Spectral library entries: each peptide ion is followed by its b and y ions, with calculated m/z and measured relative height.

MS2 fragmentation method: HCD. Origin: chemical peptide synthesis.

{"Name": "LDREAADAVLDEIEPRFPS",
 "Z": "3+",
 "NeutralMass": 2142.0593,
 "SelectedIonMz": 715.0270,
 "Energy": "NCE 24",
 "peakList": [[603.325,100,"y5"],[732.367,55,"y6"],[649.815,46,"b12^2+"],[941.469,44,"b9"],[585.293,30,"b11^2+"],[585.299,30,"b5"],[471.238,27,"b9^2+"],[845.452,27,"y7"],[1089.521,23,"y9"],[203.103,22,"y2"],[970.989,21,"b17^2+"],[842.400,19,"b8"],[706.357,15,"b13^2+"],[770.878,13,"b14^2+"],[421.704,12,"b8^2+"],[1054.553,12,"b10"],[1298.622,11,"b12"],[771.363,11,"b7"],[527.780,11,"b10^2+"],[974.494,10,"y8"],[686.859,9,"y12^2+"],[601.806,8,"y10^2+"],[1202.605,7,"y10"],[302.166,6,"y5^2+"],[423.229,6,"y7^2+"],[897.455,5,"b16^2+"],[1169.580,5,"b11"],[229.118,4,"b2"],[350.171,4,"y3"],[656.336,3,"b6"],[506.272,3,"y4"],[545.264,2,"y9^2+"],[386.185,2,"b7^2+"],[651.340,2,"y11^2+"],[487.751,1,"y8^2+"],[514.262,1,"b4"],[366.687,1,"y6^2+"],[1540.749,1,"b14"],[819.404,1,"b15^2+"],[106.050,1,"y1"]]}

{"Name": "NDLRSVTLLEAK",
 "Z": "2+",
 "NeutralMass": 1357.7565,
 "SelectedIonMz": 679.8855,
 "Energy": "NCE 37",
 "peakList": [[218.150,100,"y2"],[147.113,68,"y1"],[899.495,64,"b8"],[1141.621,35,"b10"],[786.410,33,"b7"],[565.351,33,"y10^2+"],[1012.579,26,"b9"],[347.193,17,"y3"],[230.077,11,"b2"],[460.277,11,"y4"],[393.709,8,"b7^2+"],[685.363,8,"b6"],[499.262,7,"b4"],[1212.658,5,"b11"],[343.161,4,"b3"],[586.294,4,"b5"],[450.251,4,"b8^2+"],[674.408,4,"y6"],[860.509,3,"y8"],[573.361,3,"y5"],[506.793,2,"b9^2+"],[571.314,1,"b10^2+"],[773.477,1,"y7"],[508.809,1,"y9^2+"],[1016.610,1,"y9"],[622.864,1,"y11^2+"]]}

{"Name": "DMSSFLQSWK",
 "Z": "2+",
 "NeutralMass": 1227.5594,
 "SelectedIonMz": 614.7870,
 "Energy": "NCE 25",
 "peakList": [[982.499,100,"y8"],[247.075,35,"b2"],[895.467,33,"y7"],[808.435,23,"y6"],[661.367,22,"y5"],[420.224,15,"y3"],[548.283,14,"y4"],[334.107,11,"b3"],[147.113,5,"y1"],[491.753,5,"y8^2+"],[333.192,4,"y2"],[404.721,3,"y6^2+"],[681.291,3,"b6"],[557.273,2,"y9^2+"],[568.207,2,"b5"],[421.139,1,"b4"],[448.237,1,"y7^2+"]]}

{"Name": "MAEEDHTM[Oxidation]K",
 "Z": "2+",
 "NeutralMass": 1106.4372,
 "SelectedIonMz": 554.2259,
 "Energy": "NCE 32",
 "peakList": [[203.085,100,"b2"],[905.367,88,"y7"],[976.404,82,"y8"],[488.706,66,"y8^2+"],[776.324,50,"y6"],[532.255,36,"y4"],[147.113,31,"y1"],[647.282,31,"y5"],[332.127,30,"b3"],[395.196,19,"y3"],[453.187,17,"y7^2+"],[294.148,12,"y2"],[814.304,8,"b7"]]}

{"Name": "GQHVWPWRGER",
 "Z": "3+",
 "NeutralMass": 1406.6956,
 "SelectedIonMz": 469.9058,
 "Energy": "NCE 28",
 "peakList": [[611.815,100,"y9^2+"],[543.286,80,"y8^2+"],[493.751,62,"y7^2+"],[400.712,22,"y6^2+"],[323.146,20,"b3"],[186.087,14,"b2"],[422.215,10,"b4"],[175.119,7,"y1"],[608.294,3,"b5"],[361.183,3,"y3"],[800.416,2,"y6"],[617.299,1,"b10^2+"],[446.217,1,"b7^2+"]]}

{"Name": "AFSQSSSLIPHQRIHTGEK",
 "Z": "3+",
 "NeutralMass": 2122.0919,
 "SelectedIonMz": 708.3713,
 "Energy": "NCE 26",
 "peakList": [[953.000,100,"y17^2+"],[845.445,96,"b15^2+"],[845.455,96,"y15^2+"],[601.823,54,"y10^2+"],[801.939,45,"y14^2+"],[219.113,27,"b2"],[909.484,25,"y16^2+"],[758.423,24,"y13^2+"],[1202.639,16,"y10"],[714.907,15,"y12^2+"],[658.365,12,"y11^2+"],[306.145,9,"b3"],[147.113,5,"y1"],[434.225,4,"y4"],[921.468,4,"b9"],[521.235,3,"b5"],[484.767,3,"y8^2+"]]}

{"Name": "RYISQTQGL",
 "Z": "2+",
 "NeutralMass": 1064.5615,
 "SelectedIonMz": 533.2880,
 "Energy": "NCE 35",
 "peakList": [[648.346,100,"b5"],[433.256,70,"b3"],[877.453,63,"b7"],[189.123,63,"y2"],[749.394,56,"b6"],[132.102,50,"y1"],[520.288,46,"b4"],[934.474,35,"b8"],[467.741,15,"b8^2+"],[320.172,15,"b2"],[375.201,12,"b6^2+"],[317.182,9,"y3"],[418.230,4,"y4"],[260.648,3,"b4^2+"],[324.677,1,"b5^2+"]]}

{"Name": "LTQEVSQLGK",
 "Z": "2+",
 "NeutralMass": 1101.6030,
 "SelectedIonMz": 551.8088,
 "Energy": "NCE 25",
 "peakList": [[444.743,100,"y8^2+"],[888.479,100,"y8"],[760.420,93,"y7"],[532.309,85,"y5"],[495.267,74,"y9^2+"],[215.139,65,"b2"],[631.377,64,"y6"],[204.134,30,"y2"],[989.526,27,"y9"],[472.240,24,"b4"],[317.218,22,"y3"],[147.113,22,"y1"],[571.309,15,"b5"],[343.198,7,"b3"],[899.483,7,"b8"],[658.341,6,"b6"]]}

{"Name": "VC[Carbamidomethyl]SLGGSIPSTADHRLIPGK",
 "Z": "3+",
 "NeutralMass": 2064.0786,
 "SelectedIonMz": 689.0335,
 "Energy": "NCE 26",
 "peakList": [[903.497,100,"y18^2+"],[803.439,75,"y16^2+"],[260.106,42,"b2"],[646.359,34,"y12^2+"],[301.187,26,"y3"],[859.981,25,"y17^2+"],[774.928,18,"y15^2+"],[347.138,15,"b3"],[1291.712,13,"y12"],[820.515,7,"y7"],[983.512,7,"y19^2+"],[746.418,6,"y14^2+"],[702.902,5,"y13^2+"],[882.957,4,"b17^2+"],[410.761,4,"y7^2+"],[460.222,3,"b4"],[554.317,1,"y10^2+"],[147.113,1,"y1"],[517.244,1,"b5"]]}

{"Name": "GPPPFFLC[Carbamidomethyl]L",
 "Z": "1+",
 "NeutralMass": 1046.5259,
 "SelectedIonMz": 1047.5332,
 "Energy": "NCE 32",
 "peakList": [[893.459,100,"y7"],[155.081,85,"b2"],[252.134,37,"b3"],[643.324,26,"b6"],[756.408,23,"b7"],[496.255,20,"b5"],[292.133,15,"y2"],[796.406,12,"y6"],[349.187,11,"b4"],[990.512,10,"y8"]]}